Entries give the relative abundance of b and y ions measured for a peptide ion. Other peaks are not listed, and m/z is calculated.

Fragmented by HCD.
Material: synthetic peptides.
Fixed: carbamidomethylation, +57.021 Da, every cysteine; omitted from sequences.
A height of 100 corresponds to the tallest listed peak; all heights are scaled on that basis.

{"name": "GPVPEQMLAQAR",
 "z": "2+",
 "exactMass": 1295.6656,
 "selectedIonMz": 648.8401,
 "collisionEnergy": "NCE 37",
 "peakList": [[155.081, 64, "b2"], [175.119, 10, "y1"], [246.156, 4, "y2"], [254.150, 8, "b3"], [374.215, 5, "y3"], [445.252, 19, "y4"], [522.269, 9, "y9^2+"], [558.336, 20, "y5"], [689.376, 24, "y6"], [817.435, 39, "y7"], [946.477, 26, "y8"], [1043.530, 100, "y9"], [1142.599, 6, "y10"]]}

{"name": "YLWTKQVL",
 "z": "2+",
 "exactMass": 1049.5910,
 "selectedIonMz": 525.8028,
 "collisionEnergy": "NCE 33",
 "peakList": [[132.102, 56, "y1"], [231.170, 13, "y2"], [277.155, 69, "b2"], [359.229, 20, "y3"], [387.729, 6, "y6^2+"], [410.721, 4, "b6^2+"], [463.234, 9, "b3"], [487.324, 64, "y4"], [564.282, 13, "b4"], [588.372, 60, "y5"], [692.377, 10, "b5"], [774.451, 100, "y6"], [820.435, 46, "b6"], [887.535, 12, "y7"], [919.504, 13, "b7"]]}

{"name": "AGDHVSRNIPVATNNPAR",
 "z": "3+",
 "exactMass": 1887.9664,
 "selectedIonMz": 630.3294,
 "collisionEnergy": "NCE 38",
 "peakList": [[129.066, 11, "b2"], [172.108, 5, "y3^2+"], [175.119, 55, "y1"], [229.130, 5, "y4^2+"], [246.156, 5, "y2"], [343.209, 27, "y3"], [362.180, 30, "b7^2+"], [381.152, 29, "b4"], [419.202, 100, "b8^2+"], [457.252, 20, "y4"], [470.254, 7, "y9^2+"], [475.744, 33, "b9^2+"], [480.220, 14, "b5"], [524.270, 19, "b10^2+"], [571.295, 25, "y5"], [573.804, 10, "b11^2+"], [609.323, 7, "b12^2+"], [672.342, 43, "y6"], [705.384, 29, "y13^2+"], [723.353, 5, "b7"], [743.379, 85, "y7"], [754.918, 30, "y14^2+"], [823.448, 11, "y15^2+"], [837.396, 46, "b8"], [842.448, 43, "y8"], [939.501, 99, "y9"]]}

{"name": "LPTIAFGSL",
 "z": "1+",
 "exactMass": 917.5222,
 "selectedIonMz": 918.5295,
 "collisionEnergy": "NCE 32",
 "peakList": [[211.144, 16, "b2"], [219.134, 7, "y2"], [312.192, 100, "b3"], [423.224, 7, "y4"], [425.276, 37, "b4"], [494.261, 7, "y5"], [496.313, 56, "b5"], [607.345, 5, "y6"], [643.381, 14, "b6"], [700.403, 12, "b7"], [787.435, 11, "b8"], [805.445, 12, "y8"]]}

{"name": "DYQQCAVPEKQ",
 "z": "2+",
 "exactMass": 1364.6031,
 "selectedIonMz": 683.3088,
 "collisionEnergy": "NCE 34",
 "peakList": [[147.076, 7, "y1"], [275.171, 36, "y2"], [279.098, 9, "b2"], [404.214, 6, "y3"], [407.156, 10, "b3"], [501.267, 100, "y4"], [535.215, 5, "b4"], [600.335, 7, "y5"], [671.372, 3, "y6"], [695.245, 4, "b5"], [766.282, 4, "b6"], [831.403, 7, "y7"], [865.351, 2, "b7"], [959.461, 4, "y8"], [1087.520, 2, "y9"]]}

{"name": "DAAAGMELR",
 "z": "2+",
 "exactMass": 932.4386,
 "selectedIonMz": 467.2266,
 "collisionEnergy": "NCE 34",
 "peakList": [[175.119, 31, "y1"], [187.071, 100, "b2"], [258.108, 53, "b3"], [274.647, 1, "y4^2+"], [288.203, 27, "y2"], [329.146, 4, "b4"], [338.676, 2, "y6^2+"], [386.167, 1, "b5"], [417.246, 11, "y3"], [548.286, 11, "y4"], [605.308, 86, "y5"], [676.345, 68, "y6"], [747.382, 41, "y7"]]}